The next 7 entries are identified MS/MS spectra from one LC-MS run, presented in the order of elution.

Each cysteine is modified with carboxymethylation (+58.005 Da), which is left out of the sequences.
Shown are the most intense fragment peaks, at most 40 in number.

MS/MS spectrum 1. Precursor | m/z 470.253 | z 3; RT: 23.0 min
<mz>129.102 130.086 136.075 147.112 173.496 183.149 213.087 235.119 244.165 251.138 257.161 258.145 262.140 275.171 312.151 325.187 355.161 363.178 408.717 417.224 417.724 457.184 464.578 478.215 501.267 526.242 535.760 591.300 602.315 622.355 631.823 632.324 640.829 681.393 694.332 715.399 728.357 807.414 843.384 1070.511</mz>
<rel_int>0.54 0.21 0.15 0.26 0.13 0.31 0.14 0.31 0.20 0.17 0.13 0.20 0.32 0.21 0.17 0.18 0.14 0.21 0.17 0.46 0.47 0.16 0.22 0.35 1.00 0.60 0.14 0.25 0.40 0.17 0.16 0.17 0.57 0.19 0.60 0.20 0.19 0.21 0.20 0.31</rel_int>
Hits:
#1 KPLNIDHLSEDK, probability 0.99
Peaks accounted for: y1-H2O 129.10; y1-NH3 130.09; y1 147.11; y2 262.14; b5-NH3++ 275.17; PLN internal 325.19; parent-NH3+++ 464.58; y4 478.22; y9++ 535.76; y5 591.30; b11++ 631.82; b11++ isotope 632.32; y11++ 640.83; b6 681.39; y6 728.36; y7 843.38; y9 1070.51
Apparently also in the isolation window: PHQYPALTPEQK (3+, m/z 470.25): b2 235.12; b3 363.18; y4 501.27; b4 526.24; y5 602.32; b6 694.33; y6 715.40; b7 807.41

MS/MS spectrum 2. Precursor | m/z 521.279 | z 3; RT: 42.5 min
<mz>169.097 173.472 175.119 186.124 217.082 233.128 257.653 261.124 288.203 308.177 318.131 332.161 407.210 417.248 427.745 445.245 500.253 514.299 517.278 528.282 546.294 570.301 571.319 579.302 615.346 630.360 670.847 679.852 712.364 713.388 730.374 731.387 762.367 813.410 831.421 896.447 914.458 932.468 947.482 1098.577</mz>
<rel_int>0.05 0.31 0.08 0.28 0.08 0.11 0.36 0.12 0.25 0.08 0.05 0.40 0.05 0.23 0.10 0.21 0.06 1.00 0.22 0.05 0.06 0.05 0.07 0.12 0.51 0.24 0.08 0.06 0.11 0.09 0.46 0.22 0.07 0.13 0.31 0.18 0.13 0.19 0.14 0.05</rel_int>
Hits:
#1 GKPYAITTDTPELR, probability 0.99
Peaks accounted for: b2-NH3 169.10; y1 175.12; b2 186.12; TD internal 217.08; PY-CO internal 233.13; y4++ 257.65; PY internal 261.12; y2 288.20; y5++ 308.18; TTD internal 318.13; PYA internal 332.16; y7-H2O++ 407.21; y3 417.25; PYAI internal 445.25; b5-NH3 500.25; y4 514.30; b5 517.28; PYAIT internal 546.29; y5 615.35; b6 630.36; y12-H2O++ 679.85; y6-H2O 712.36; y6 730.37; y7-H2O 813.41; y7 831.42; y8-H2O 914.46; y8 932.47; b9 947.48; y10-H2O 1098.58

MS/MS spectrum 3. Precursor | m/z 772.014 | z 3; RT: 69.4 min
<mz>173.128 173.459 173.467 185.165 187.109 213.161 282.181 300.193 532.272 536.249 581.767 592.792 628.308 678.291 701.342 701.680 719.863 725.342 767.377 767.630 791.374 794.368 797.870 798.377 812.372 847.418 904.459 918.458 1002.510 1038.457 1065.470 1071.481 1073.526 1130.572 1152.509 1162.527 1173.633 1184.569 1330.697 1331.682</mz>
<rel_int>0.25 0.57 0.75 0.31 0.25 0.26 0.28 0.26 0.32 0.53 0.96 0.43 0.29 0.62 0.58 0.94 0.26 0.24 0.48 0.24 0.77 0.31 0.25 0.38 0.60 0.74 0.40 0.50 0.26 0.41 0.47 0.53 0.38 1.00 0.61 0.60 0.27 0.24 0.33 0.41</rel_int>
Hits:
#1 SVGSHWASPENPCLINECVR, probability 0.90
Peaks accounted for: b2 187.11; y9++ 581.77; y5 678.29; b7 725.34; y6 791.37; b8-H2O 794.37; b8 812.37; y7 904.46; y8 1065.47; b11 1152.51; y9 1162.53

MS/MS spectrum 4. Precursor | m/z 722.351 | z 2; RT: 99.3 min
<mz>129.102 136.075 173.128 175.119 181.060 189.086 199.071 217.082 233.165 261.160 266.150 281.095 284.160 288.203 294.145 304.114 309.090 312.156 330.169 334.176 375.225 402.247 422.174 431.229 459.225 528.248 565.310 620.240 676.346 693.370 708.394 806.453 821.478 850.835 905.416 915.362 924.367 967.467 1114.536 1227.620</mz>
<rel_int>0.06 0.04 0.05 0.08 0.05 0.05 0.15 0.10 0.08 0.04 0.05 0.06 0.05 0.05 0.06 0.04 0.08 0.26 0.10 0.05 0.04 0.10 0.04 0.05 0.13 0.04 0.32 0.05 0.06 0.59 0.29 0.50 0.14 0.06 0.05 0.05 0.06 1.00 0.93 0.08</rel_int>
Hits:
#1 ESIFCIQYNIR, probability 0.99
Peaks accounted for: imm Y 136.08; y1 175.12; a2 189.09; b2-H2O 199.07; b2 217.08; IF-CO internal 233.17; IF internal 261.16; FC-CO internal 281.10; y2 288.20; FC internal 309.09; b3-H2O 312.16; b3 330.17; y3 402.25; IFC internal 422.17; b4-H2O 459.23; y4 565.31; b5-H2O 620.24; y5-NH3 676.35; y5 693.37; y6 806.45; y7 967.47; y8 1114.54; y9 1227.62

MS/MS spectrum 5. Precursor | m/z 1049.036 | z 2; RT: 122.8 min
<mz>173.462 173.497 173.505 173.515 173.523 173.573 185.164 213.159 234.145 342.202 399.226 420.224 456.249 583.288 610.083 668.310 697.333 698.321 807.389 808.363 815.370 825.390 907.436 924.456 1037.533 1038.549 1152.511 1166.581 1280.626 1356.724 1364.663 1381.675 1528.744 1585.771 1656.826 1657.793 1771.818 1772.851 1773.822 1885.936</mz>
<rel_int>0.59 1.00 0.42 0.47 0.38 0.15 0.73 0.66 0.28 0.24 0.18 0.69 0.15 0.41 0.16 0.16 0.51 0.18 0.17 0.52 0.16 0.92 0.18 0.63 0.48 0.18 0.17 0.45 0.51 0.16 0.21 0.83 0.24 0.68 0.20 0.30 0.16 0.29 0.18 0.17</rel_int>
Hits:
#1 VLLDAGFTNELVQNYWSK, probability 0.99
Peaks accounted for: a2 185.16; b2 213.16; y2 234.15; LLD internal 342.20; y3 420.22; y4 583.29; y5 697.33; y6-H2O 807.39; y6-NH3 808.36; y6 825.39; y7-NH3 907.44; y7 924.46; y8 1037.53; y9 1166.58; y10 1280.63; y11-NH3 1364.66; y11 1381.68; y12 1528.74; y13 1585.77; y15 1771.82

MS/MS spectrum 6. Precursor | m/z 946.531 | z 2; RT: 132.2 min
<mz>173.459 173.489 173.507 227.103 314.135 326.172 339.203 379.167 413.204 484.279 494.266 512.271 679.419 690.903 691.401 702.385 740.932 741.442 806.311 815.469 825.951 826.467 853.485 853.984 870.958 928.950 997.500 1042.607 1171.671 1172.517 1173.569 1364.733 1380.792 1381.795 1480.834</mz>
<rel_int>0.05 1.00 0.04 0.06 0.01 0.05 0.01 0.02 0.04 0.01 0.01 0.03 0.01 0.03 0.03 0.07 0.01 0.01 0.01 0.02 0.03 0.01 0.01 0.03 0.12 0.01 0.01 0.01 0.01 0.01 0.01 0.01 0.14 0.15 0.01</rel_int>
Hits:
#1 VSPEVPLQNLLPLICAK, probability 0.90
Peaks accounted for: y3 379.17; b4 413.20; a5 484.28; b5-H2O 494.27; b5 512.27; y12++ 690.90; y12++ isotope 691.40; y6 702.39; y7 815.47; y15++ 853.49; y9 1042.61; y12 1380.79; y12 isotope 1381.80

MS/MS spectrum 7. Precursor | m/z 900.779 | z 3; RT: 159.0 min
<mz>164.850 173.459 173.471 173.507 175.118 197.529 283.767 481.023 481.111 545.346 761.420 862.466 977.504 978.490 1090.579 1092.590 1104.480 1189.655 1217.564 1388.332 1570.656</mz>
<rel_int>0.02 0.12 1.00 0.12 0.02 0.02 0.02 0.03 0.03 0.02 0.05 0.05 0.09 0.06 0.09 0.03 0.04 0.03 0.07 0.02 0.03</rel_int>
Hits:
#1 AVAFQDCPVDLFFVLDTSESVALR, probability 0.90
Peaks accounted for: y1 175.12; y5 545.35; y7 761.42; y8 862.47; y9 977.50; y10 1090.58; b10 1104.48; y11 1189.66; b11 1217.56

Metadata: The sample derives from Sus scrofa. The digesting enzyme was trypsin. Note that the instrument was Orbitrap Fusion.